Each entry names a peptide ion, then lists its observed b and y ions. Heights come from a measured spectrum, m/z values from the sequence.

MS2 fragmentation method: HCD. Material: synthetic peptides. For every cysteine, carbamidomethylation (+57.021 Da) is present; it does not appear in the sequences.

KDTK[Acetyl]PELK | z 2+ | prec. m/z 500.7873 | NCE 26
1. 147.113/36 "y1"
2. 244.129/13 "b2"
3. 260.197/58 "y2"
4. 486.292/43 "y4"
5. 515.282/18 "b4"
6. 656.398/11 "y5"
7. 741.378/52 "b6"
8. 757.445/40 "y6"
9. 854.462/31 "b7"
10. 872.472/100 "y7"

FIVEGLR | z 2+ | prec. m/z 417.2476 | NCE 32
1. 175.119/10 "y1"
2. 261.160/13 "b2"
3. 345.224/20 "y3"
4. 474.267/23 "y4"
5. 573.336/100 "y5"
6. 686.420/10 "y6"

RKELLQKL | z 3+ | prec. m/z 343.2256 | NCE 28
1. 132.102/48 "y1"
2. 143.105/8 "b2 2+"
3. 207.627/35 "b3 2+"
4. 251.173/15 "y4 2+"
5. 260.197/83 "y2"
6. 264.169/45 "b4 2+"
7. 285.203/52 "b2"
8. 307.715/10 "y5 2+"
9. 320.711/18 "b5 2+"
10. 372.237/12 "y6 2+"
11. 384.740/15 "b6 2+"
12. 388.255/40 "y3"
13. 414.246/100 "b3"
14. 448.787/25 "b7 2+"
15. 501.340/50 "y4"
16. 527.330/70 "b4"
17. 614.424/10 "y5"
18. 640.414/48 "b5"
19. 768.473/50 "b6"